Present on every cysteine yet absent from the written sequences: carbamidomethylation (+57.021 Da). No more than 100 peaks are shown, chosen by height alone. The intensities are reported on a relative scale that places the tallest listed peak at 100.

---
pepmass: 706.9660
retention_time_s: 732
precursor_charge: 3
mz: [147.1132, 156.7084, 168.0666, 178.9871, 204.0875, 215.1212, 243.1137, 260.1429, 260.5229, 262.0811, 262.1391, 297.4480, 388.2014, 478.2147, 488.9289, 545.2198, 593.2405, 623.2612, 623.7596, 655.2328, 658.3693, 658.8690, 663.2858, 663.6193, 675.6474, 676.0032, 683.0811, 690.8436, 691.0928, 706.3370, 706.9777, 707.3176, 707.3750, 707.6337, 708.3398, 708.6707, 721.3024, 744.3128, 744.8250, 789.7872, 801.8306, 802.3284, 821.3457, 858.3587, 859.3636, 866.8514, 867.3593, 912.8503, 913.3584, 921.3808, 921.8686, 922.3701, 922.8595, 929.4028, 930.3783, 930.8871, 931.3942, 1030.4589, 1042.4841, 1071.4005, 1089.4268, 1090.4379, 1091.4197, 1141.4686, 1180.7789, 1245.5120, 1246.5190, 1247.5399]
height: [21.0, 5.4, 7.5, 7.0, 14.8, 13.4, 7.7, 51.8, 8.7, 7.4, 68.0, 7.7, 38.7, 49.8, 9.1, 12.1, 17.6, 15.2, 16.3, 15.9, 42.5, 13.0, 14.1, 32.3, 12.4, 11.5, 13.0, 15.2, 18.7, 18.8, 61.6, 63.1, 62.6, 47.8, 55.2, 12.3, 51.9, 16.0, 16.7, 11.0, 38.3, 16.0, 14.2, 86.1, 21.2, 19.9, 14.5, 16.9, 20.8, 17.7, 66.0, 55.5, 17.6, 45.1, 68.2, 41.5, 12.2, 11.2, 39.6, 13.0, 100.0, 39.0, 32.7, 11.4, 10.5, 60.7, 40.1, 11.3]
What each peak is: y_1 (147.1132) | y_2 (262.1391) | y_4 (478.2147) | y_5 (593.2405) | y_6 (721.3024) | y_7 (858.3587) | y_8 (929.4028) | y_9 (1089.4268) | y_9++ (545.2198) | y_11 (1245.5120) | y_11++ (623.2612) | y_13++ (744.3128) | y_14++ (801.8306) | y_16++ (930.3783) | y_17+++ (663.2858) | b_2 (260.1429) | b_3 (388.2014) | b_9 (1030.4589) | b_14++ (821.3457) | y_16-H2O++ (921.3808) | y_16-NH3++ (921.8686) | b_2-NH3 (243.1137) | y_11++ 13C (623.7596) | y_17+++ 13C (663.6193) | y_14++ 13C (802.3284) | y_7 13C (859.3636) | y_16-NH3++ 13C (922.3701) | y_16++ 13C (930.8871) | y_16++ 13C2 (931.3942) | y_9 13C (1090.4379) | y_11 13C (1246.5190)
Possible sequences:
1) MKQEDNQGVCAHQDSEDK (very high, 99%)
Formula: C82H131N27O35S2
Monoisotopic mass: 2117.8742 Da
Error: +0.9 ppm
Bond coverage: 14 of 17
Observed mass: 2117.876 Da
Order taken from the database: N6-Q7, G8-V9, S15-E16

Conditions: Taxon: Homo sapiens. Sample details: strain: U2OS; treatment: hydroxyurea; time: 24 h; extract: His10-SUMO-2 conjugate purification (denaturing). Proteins were digested with trypsin. Method used for fragmentation: HCD.